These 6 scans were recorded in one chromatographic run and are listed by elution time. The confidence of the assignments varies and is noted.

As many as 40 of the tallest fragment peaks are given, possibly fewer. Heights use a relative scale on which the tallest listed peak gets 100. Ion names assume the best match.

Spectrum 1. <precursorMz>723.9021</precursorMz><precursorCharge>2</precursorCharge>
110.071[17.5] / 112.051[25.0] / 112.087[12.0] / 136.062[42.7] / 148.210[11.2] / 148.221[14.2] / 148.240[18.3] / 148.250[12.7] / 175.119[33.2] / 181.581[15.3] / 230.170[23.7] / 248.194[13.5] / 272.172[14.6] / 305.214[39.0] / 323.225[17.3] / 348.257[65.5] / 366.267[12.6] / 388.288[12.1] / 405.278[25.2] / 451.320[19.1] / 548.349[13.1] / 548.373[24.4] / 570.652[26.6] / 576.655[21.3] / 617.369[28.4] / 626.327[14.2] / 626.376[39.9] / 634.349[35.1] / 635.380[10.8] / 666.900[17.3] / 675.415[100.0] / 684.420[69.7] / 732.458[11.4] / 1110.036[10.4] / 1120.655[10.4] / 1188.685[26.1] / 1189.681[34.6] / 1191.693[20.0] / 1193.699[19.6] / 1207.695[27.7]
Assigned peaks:
451.320	y1
548.373	y2
732.458	y4
548.349	b2
617.369	b3-98
112.087	imm R-17
305.214	tag ion
Call: (tmtpro)-SRS(ph)PSPK(tmtpro) (moderate); or (tmtpro)-SRSPS(ph)PK(tmtpro) (very weak)

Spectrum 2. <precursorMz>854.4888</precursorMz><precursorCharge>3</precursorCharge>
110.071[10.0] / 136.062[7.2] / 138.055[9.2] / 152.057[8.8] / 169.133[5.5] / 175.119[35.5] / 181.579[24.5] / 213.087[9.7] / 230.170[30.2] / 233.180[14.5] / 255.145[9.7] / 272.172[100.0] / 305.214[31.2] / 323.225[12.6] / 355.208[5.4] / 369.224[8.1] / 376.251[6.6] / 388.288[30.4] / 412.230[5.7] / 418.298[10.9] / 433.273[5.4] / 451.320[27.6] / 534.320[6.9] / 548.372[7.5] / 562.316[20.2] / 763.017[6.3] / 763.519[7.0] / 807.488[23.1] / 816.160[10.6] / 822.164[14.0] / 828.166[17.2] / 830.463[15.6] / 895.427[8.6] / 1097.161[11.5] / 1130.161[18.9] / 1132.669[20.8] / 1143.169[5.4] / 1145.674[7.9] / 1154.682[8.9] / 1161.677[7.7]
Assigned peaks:
175.119	y1
272.172	y2
418.298	b1
763.017	b5^2
255.145	y2-17
355.208	y3-98
305.214	tag ion
763.519	b5^2 isotope
Call: (tmtpro)-IK(tmtpro)ELK(tmtpro)PEQETT(ph)PR (strong)

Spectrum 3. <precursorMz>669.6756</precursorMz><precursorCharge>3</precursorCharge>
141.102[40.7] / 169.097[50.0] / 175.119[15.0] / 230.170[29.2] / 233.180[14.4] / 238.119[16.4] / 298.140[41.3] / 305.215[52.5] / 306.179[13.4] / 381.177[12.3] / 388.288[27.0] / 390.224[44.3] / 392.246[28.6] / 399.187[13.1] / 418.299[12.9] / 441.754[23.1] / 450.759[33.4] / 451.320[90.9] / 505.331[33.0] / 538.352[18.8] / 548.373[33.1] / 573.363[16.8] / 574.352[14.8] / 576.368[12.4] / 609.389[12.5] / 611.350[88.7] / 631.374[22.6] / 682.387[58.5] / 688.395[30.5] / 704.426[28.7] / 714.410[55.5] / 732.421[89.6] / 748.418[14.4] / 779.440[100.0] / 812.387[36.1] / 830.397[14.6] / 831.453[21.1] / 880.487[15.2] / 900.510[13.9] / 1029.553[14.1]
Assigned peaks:
451.320	y1
611.350	y2
306.179	y2^2
682.387	y3
779.440	y4
390.224	y4^2
880.487	y5
392.246	b1
505.331	b2
830.397	b5
574.352	b3-98
631.374	b4-98
732.421	b5-98
812.387	b5-18
900.510	b7-98
1029.553	b8-98
141.102	PA-28 internal
169.097	PA internal
298.140	PAE internal
399.187	TPAE internal
305.215	tag ion
Call: (tmtpro)-SIS(ph)GTPAETPAC(cam)K(tmtpro) (strong)

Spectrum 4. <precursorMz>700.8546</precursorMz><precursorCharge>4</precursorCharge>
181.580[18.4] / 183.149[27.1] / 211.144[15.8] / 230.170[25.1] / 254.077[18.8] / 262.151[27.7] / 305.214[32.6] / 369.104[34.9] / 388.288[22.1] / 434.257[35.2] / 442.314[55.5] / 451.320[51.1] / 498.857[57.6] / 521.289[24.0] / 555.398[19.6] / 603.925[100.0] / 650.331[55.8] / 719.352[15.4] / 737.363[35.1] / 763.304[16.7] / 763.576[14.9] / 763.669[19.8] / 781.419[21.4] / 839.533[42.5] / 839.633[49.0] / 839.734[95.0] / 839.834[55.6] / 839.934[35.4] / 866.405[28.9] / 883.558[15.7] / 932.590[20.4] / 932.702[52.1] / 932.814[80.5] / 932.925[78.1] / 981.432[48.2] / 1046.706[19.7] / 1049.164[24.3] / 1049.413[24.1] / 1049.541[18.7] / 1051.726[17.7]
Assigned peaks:
451.320	y1
442.314	y2^2
498.857	y3^2
555.398	y4^2
603.925	y5^2
434.257	b1
521.289	b2
650.331	b3
737.363	b4
866.405	b5
981.432	b6
719.352	b4-18
305.214	tag ion
Call: (tmtpro)-ESESEDSS(ph)DDEPLIK(tmtpro)K(tmtpro) (moderate); or (tmtpro)-ESESEDS(ph)SDDEPLIK(tmtpro)K(tmtpro) (very weak)

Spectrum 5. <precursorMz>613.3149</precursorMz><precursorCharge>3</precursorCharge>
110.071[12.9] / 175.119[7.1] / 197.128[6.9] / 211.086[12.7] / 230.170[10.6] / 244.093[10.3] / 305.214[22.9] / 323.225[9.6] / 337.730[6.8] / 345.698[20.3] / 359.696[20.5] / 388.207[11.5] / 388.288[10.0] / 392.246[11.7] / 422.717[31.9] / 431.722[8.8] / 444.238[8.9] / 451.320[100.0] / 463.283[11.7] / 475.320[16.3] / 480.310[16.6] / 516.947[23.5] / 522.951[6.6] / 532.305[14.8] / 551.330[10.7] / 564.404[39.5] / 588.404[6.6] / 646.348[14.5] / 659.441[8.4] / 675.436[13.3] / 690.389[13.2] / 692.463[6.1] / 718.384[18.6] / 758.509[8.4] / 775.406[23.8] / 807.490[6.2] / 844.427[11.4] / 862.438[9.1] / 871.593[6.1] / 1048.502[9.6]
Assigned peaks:
451.320	y1
564.404	y2
692.463	y3
807.490	y4
392.246	b1
463.283	b2
675.436	y3-17
532.305	b3-98
718.384	b4-98
775.406	b5-98
862.438	b6-98
1048.502	b8-98
244.093	DQ internal
305.214	tag ion
Call: (tmtpro)-SAS(ph)WGSADQLK(tmtpro) (very strong)

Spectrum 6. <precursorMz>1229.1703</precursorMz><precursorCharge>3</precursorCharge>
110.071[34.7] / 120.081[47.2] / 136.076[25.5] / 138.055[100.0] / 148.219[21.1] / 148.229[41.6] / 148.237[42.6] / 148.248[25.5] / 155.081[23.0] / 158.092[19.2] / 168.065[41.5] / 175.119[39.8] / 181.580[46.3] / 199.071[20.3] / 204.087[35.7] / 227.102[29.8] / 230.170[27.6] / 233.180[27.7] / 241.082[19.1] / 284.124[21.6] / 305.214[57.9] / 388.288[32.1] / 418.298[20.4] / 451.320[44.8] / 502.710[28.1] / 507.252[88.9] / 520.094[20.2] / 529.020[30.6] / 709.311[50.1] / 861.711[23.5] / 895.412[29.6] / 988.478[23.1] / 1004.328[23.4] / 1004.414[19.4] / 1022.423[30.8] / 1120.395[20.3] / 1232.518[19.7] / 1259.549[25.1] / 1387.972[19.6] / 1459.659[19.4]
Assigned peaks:
175.119	y1
507.252	y5
709.311	y7
895.412	y9
1259.549	y12
1459.659	y14
1120.395	b7
158.092	y1-17
1022.423	b7-98
120.081	imm F
136.076	imm Y
305.214	tag ion
Call: (tmtpro)-SS(ph)SEDDDLDVESDFDDASINSYSVSDGSTSR (very weak); or (tmtpro)-SSS(ph)EDDDLDVESDFDDASINSYSVSDGSTSR (very weak); or (tmtpro)-S(ph)SSEDDDLDVESDFDDASINSYSVSDGSTSR (very weak)

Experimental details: In terms of species, the sample is from Homo sapiens. Sample conditions: material: cortical organoids. The protein sample was treated with trypsin for digestion. For these measurements the instrument was Orbitrap Fusion Lumos and fragmentation was done by HCD.